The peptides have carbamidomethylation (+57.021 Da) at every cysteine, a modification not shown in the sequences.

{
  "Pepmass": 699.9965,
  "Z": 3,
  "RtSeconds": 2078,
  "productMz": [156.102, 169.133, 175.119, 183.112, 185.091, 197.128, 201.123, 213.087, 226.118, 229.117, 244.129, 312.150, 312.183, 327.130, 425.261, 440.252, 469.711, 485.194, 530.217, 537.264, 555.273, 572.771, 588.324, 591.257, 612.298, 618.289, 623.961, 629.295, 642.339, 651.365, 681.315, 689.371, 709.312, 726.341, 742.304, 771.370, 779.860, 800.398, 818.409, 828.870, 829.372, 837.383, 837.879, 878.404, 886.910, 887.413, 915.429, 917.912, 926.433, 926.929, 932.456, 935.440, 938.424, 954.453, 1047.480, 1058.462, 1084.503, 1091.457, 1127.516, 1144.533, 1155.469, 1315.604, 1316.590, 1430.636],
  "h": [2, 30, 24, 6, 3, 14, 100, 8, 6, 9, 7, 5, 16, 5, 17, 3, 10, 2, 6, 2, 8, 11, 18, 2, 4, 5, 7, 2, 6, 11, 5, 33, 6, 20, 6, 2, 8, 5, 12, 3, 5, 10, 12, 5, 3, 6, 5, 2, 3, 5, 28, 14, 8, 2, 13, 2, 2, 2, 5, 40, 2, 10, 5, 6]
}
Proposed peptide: DLPVDKDGNPDNETYLHR - near certain
Elemental formula: C89H136N26O33
Theoretical neutral mass: 2096.9763 Da
Share of listed intensity explained: 73%
Bond coverage: 13 of 17
Order not fixed by the main ion series: D1-L2, V4-D5, G8-N9, L16-H17
Fragment assignments: 169.13 -> internal PV-CO, 175.12 -> y1+, 185.09 -> internal PD-CO, 197.13 -> internal PV, 201.12 -> a2+, 213.09 -> internal PD, 229.12 -> b2+, 244.13 -> internal DK, 327.13 -> internal NPD, 425.26 -> y3+, 440.25 -> internal PVDK, 555.27 -> internal PVDKD, 572.77 -> y9++, 588.32 -> y4+, 612.30 -> internal PVDKDG, 623.96 -> y16+++, 689.37 -> y5+, 779.86 -> y13++, 800.40 -> y6-H2O+, 818.41 -> y6+, 878.40 -> y15-NH3++, 886.91 -> y15++, 887.41 -> y15++ M+1, 915.43 -> y7-NH3+, 926.43 -> y16-H2O++, 926.93 -> y16-NH3++, 932.46 -> y7+, 935.44 -> y16++, 954.45 -> b9+, 1047.48 -> y8+, 1127.52 -> y9-NH3+, 1144.53 -> y9+, 1315.60 -> y11+, 1430.64 -> y12+

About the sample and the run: Organism(s): Homo sapiens. Recorded for this sample: clinical group: rheumatoid arthritis; material: CD14+ monocytes; treatment: tocilizumab; time: 4 months; method: LC-MS/MS Q Exactive. Precursor fragmentation: HCD.